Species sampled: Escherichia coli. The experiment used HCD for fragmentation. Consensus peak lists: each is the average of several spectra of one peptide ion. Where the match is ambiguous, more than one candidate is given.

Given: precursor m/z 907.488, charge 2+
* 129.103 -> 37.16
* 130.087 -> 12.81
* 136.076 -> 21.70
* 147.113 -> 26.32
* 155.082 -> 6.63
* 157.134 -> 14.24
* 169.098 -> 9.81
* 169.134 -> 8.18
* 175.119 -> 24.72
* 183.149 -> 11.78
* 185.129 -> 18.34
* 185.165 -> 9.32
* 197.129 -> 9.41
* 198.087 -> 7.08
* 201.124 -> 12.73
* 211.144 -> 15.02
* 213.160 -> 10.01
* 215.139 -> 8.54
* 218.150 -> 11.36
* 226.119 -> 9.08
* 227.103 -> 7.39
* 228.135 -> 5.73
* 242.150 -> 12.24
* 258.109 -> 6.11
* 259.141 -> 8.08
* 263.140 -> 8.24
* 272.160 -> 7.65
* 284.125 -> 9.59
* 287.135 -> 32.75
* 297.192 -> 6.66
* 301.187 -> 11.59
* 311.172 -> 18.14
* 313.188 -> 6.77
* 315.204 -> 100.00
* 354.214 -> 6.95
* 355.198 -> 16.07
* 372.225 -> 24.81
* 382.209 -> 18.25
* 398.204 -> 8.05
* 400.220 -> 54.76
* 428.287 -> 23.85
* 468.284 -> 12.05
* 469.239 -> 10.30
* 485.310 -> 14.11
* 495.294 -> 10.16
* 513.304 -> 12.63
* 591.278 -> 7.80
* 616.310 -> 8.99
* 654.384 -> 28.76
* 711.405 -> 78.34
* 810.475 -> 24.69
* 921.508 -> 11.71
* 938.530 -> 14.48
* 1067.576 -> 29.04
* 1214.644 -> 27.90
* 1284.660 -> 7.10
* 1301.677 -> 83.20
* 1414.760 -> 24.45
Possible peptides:
#1 LASGAISFEQVGPELPAK [0.99]
Theoretical neutral mass: 1812.9622 Da
Matched intensity: 80%
Cleavages seen: 14 of 17
Labelled peaks:
y3+	315.204
y12+	1301.677
y7+	711.405
b5+	400.220
y1-H2O+	129.103
internal ASGA	287.135
y10+	1067.576
y6+	654.384
y11+	1214.644
y1+	147.113
a5+	372.225
y8+	810.475
y13+	1414.760
y4+	428.287
b2+	185.129
b5-H2O+	382.209
b4-H2O+	311.172
internal LP	211.144
y9+	938.530
a2+	157.134
a6+	485.310
y1-NH3+	130.087
y2-NH3+	201.124
b6+	513.304
internal GAI	242.150
internal LP-CO	183.149
y9-NH3+	921.508
y2+	218.150
b6-H2O+	495.294
internal PA	169.098
internal GPE	284.125
b3+	272.160
internal PE	227.103
y12-NH3+	1284.660
y3-H2O+	297.192
internal GP	155.082
internal EQ	258.109
internal QV	228.135